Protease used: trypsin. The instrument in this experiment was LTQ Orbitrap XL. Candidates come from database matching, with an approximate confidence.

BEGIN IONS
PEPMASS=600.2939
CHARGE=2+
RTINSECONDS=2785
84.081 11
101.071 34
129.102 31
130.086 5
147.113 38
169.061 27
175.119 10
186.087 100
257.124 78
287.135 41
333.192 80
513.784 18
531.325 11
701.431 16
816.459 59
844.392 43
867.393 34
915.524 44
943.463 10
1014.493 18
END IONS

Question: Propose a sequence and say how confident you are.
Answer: GQAVGHTTDWK
Confidence in the match: high
Competing matches: none

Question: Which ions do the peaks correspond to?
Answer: y1 at 147.113, y2 at 333.192, y7 at 844.392, y8 at 943.463, y9 at 1014.493, b2 at 186.087, b3 at 257.124, b9 at 867.393, y1-H2O at 129.102, y1-NH3 at 130.086, b2-NH3 at 169.061, imm K-NH3 at 84.081, imm Q at 101.071

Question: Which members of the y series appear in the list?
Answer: y1, y2, y7, y8 and y9.